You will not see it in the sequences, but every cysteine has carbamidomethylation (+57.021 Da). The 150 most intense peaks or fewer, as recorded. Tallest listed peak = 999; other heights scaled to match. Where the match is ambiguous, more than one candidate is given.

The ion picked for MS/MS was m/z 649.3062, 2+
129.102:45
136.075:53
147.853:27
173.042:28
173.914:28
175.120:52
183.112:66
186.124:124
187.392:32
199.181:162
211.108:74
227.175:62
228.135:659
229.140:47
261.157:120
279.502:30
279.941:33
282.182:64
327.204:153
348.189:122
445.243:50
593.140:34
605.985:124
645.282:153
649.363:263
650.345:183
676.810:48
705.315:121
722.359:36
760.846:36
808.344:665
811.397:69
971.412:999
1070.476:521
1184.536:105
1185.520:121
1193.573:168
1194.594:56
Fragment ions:
  129.102 y_1-H2O
  136.075 immonium Y
  186.124 y_2-H2O
  211.108 b_2-NH3
  228.135 b_2
  229.140 b_2 isotope
  261.157 y_3
  327.204 b_3
  348.189 y_4
  645.282 y_7
  808.344 y_8
  971.412 y_9
  1070.476 y_10
  1184.536 y_11
Candidate: INVYYN[Ammonia-loss]EASGGK
P(correct): 70%
Observed mass: 1296.598 Da

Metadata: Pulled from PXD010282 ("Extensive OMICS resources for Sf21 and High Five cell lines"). The study's record names Spodoptera frugiperda and Trichoplusia ni. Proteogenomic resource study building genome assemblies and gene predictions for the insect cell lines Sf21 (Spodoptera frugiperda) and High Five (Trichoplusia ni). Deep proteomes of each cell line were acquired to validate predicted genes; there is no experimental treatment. Sample conditions: strain: High Five; material: cells; extract: tryptic peptides, high pH reversed-phase prefractionated; method: MaxQuant Andromeda peak list, HCD FTMS. Digestion protease: trypsin. Multiply charged fragments may be listed at their singly charged m/z, since the data were charge-deconvoluted.